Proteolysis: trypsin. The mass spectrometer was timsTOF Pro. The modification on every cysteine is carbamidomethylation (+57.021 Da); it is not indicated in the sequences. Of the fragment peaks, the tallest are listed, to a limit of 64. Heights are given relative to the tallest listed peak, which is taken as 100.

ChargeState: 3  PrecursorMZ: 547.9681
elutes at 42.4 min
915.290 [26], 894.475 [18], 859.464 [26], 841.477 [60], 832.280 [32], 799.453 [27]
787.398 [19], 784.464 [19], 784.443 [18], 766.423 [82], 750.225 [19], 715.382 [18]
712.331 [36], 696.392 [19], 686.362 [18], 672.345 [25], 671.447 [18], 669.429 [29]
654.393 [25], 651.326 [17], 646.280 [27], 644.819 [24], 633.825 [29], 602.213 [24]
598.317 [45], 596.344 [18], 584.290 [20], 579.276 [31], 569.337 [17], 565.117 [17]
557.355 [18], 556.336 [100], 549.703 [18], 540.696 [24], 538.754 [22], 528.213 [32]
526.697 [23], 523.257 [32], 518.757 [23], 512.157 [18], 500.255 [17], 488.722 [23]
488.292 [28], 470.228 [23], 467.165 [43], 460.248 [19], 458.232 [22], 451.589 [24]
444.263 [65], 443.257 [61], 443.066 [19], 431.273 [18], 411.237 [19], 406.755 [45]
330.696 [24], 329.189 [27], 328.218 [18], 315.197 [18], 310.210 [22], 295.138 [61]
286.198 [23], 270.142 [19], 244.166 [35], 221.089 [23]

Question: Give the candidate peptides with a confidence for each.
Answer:
#1 IITIDGSTGDILAGAPK, 0.99

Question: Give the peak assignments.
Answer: 244.166 = y2, 310.210 = b3-H2O, 315.197 = y3, 328.218 = b3, 443.257 = y5, 556.336 = b5, 669.429 = y7, 784.464 = y8, 841.477 = y9

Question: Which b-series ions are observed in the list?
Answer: b3 and b5.

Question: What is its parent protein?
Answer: Pyruvate, phosphate dikinase (CCNA_01538, A0A0H3C7L8), residues 515 to 531.

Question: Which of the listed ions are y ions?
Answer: y2, y3, y5, y7, y8 and y9.